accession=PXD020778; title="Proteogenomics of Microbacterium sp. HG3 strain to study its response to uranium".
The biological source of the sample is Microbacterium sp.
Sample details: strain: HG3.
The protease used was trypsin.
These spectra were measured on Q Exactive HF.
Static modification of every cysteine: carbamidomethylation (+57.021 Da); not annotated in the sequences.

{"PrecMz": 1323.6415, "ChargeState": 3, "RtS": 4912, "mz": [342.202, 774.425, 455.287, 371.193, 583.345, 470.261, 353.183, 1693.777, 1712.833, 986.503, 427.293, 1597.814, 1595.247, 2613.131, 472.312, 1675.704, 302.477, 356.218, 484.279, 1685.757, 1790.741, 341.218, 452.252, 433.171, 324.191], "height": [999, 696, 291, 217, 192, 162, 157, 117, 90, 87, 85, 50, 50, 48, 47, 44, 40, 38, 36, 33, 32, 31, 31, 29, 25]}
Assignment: VIELQPTPYGDCLYNLHQDDNNRLNPDGTGWVVR
Est. probability: 0.60
Observed mass: 3967.903 Da
Peaks accounted for:
b3+	342.202
y7+	774.425
b4+	455.287
int(ELQ)	371.193
b5+	583.345
int(ELQ-H2O)	353.183
y29++	1693.777
y15+	1712.833
y9+	986.503
a4+	427.293
y14+	1597.814
int(IEL)	356.218
int(IELQ)	484.279
int(PYGD)	433.171
b3-H2O+	324.191